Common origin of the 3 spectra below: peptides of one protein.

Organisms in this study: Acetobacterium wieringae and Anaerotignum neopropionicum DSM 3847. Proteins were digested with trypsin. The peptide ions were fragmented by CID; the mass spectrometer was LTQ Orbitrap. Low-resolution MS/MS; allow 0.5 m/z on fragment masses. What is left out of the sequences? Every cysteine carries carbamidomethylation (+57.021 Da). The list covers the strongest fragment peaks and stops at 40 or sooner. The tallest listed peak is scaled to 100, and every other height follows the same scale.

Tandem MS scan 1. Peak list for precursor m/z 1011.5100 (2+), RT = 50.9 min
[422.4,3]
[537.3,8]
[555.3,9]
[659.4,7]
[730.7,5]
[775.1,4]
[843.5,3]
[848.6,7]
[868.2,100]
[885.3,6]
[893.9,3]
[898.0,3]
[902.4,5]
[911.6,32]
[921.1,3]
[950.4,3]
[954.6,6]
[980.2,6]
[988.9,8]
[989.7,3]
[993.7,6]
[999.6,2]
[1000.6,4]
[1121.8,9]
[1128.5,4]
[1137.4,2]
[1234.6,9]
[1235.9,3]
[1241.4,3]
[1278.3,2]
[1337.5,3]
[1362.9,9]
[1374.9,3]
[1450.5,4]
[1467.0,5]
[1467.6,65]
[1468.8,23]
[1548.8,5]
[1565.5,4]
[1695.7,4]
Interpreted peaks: {"885.3": "y7", "1128.5": "y9 +QD", "1241.4": "y10 +L", "1467.6": "y12 +PE", "868.2": "y15^2 +PGL", "911.6": "y16^2 +S", "555.3": "b6", "1137.4": "b11", "1337.5": "b13 +SI", "1565.5": "b15 +ID", "902.4": "y16-H2O^2", "537.3": "b6-H2O", "1468.8": "y12+i"}
Peptide: AESPGLPELQDSIIDYFK (prob. 99%)

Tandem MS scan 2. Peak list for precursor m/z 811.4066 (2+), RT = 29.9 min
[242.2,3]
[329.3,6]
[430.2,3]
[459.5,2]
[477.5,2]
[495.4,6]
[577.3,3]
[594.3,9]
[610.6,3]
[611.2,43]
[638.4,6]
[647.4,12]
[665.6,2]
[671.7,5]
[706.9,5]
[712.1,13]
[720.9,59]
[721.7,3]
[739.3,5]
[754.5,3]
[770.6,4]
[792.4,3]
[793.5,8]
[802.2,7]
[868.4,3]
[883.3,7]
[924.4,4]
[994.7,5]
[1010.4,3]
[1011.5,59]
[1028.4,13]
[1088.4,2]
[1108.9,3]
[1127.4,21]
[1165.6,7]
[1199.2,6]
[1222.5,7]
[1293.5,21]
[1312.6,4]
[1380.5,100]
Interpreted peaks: {"329.3": "y2 +FY", "611.2": "y6", "739.3": "y7 +Q", "868.4": "y8 +E", "1028.4": "y9 +C", "1127.4": "y10 +V", "1380.5": "y13 +PGV", "242.2": "b2 +KI", "495.4": "b5 +PGV", "594.3": "b6 +V", "754.5": "b7 +C", "883.3": "b8 +E", "1011.5": "b9 +Q", "1165.6": "b11 +PG", "1222.5": "b12 +G", "1293.5": "b13 +A", "647.4": "b13^2", "720.9": "b14^2 +F", "1010.4": "y9-H2O", "477.5": "b5-H2O", "577.3": "b6-NH3", "712.1": "b14-H2O^2"}
Peptide: KIPGVVCEQPGGAFY (prob. 99%)

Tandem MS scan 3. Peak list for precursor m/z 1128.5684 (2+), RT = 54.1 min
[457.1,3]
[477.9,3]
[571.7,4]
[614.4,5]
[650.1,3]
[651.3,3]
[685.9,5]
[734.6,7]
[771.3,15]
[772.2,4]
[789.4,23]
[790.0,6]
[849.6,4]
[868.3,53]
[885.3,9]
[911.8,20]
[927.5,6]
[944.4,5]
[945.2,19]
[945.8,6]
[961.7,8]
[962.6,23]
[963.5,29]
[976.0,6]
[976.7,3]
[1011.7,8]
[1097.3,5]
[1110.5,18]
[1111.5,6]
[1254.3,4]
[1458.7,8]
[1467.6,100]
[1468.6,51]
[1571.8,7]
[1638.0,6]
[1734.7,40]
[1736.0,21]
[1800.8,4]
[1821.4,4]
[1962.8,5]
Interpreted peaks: {"457.1": "y3 +YFK", "885.3": "y7", "685.9": "y11^2", "1467.6": "y12 +P", "734.6": "y12^2", "1638.0": "y14 +GL", "1734.7": "y15 +P", "911.8": "y16^2 +S", "976.0": "y17^2 +E", "1011.7": "y18^2 +A", "789.4": "b8", "1458.7": "b14", "1571.8": "b15 +I", "1962.8": "b18 +IDY", "771.3": "b8-H2O", "868.3": "y15^2 or b9-H2O", "1110.5": "b11-H2O or y9-H2O", "772.2": "b8-H2O+i", "1468.6": "y12+i"}
Peptide: AYAESPGLPELQDSIIDYFK (prob. 90%)

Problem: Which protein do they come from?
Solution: Aminotransferase (CLNEO_23410, A0A136WD18, Anaerotignum neopropionicum).

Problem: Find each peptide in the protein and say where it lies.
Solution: AYAESPGLPELQDSIIDYFK (61-80), AESPGLPELQDSIIDYFK (63-80), KIPGVVCEQPGGAFY (307-321).

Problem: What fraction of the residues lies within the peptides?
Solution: Out of 399 residues, 35; that is 9%.